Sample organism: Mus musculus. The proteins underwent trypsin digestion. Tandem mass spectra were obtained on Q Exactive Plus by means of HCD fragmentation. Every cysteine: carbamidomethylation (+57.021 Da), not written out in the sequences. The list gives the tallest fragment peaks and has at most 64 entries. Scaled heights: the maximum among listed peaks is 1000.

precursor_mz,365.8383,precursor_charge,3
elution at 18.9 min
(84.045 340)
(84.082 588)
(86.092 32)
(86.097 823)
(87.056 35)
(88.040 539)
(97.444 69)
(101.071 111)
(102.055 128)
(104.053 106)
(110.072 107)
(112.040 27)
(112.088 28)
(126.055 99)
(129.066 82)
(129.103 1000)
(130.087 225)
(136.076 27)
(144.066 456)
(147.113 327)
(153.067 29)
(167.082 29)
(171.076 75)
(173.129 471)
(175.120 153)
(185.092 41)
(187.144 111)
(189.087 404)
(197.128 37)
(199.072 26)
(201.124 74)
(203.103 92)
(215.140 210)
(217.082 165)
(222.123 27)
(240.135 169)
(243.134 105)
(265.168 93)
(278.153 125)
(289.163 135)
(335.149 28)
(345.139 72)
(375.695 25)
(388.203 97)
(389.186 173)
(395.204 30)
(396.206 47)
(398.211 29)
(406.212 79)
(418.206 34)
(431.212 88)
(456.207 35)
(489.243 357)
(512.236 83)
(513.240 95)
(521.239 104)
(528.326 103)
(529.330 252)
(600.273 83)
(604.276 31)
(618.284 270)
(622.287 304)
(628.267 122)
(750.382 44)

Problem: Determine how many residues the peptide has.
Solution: 9 amino acid residues.

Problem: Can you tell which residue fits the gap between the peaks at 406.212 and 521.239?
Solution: They sit 115.027 apart, and that matches aspartate (D) (residue mass 115.027).

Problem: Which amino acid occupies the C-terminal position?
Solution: It is lysine (K).

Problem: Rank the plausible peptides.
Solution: DTEKTDQMK (99%)

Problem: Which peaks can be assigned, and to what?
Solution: 84.045 = imm E-H2O | 84.082 = imm K-NH3 | 88.040 = a1+ | 101.071 = imm Q | 102.055 = imm E | 104.053 = imm M | 129.103 = y1-H2O+ | 130.087 = y1-NH3+ | 147.113 = y1+ | 189.087 = a2+ | 199.072 = b2-H2O+ | 217.082 = b2+ | 278.153 = y2+ | 345.139 = TDQ internal | 375.695 = y6++ | 388.203 = y3-H2O+ | 389.186 = y3-NH3+ | 406.212 = y3+ | 431.212 = y7-H2O++ | 456.207 = b4-H2O+ | 521.239 = y4+ | 604.276 = y5-H2O+ | 622.287 = y5+ | 750.382 = y6+

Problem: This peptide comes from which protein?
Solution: Protein flightless-1 homolog (Flii, Q9JJ28), residues 866 to 874.

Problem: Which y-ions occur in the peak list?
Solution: y1, y2, y3, y4, y5 and y6.

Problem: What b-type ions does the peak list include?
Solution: b2.

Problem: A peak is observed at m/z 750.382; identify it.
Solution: m/z 750.382 is identified as y6+, representing the last 6 residues (KTDQMK), charge 1+.